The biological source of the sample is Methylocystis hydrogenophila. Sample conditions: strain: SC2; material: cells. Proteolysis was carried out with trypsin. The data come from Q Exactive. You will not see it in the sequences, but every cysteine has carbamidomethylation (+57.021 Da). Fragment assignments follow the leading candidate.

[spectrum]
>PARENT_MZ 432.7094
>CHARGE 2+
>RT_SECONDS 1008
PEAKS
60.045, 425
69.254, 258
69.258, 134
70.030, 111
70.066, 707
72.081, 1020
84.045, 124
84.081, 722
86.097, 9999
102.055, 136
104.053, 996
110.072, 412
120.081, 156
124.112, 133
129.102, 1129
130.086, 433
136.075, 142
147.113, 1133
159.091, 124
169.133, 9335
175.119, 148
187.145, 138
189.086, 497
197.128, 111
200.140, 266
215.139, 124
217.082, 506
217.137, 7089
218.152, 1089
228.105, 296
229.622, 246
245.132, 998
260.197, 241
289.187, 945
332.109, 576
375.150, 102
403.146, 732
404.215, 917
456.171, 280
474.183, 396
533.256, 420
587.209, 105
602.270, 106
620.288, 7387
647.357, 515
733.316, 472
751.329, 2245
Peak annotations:
147.113 y1
218.152 y2
289.187 y3
404.215 y4
533.256 y5
620.288 y6
751.329 y7
245.132 b2
129.102 y1-H2O
130.086 y1-NH3
200.140 y2-H2O
733.316 y7-H2O
217.137 a2
189.086 int SE-CO
217.082 int SE
332.109 int SED
403.146 int SEDA
60.045 immonium S
84.045 immonium E-H2O
84.081 immonium K-NH3
86.097 immonium L/I
102.055 immonium E
104.053 immonium M
Putative peptide: LMSEDAAK
ID confidence: confident, 99%
Elemental formula: C35H61N9O14S
Monoisotopic mass: 863.4059 Da
Matched intensity: 72%
Bond coverage: 7 of 7
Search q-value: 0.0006
Order not shown by the fragments: none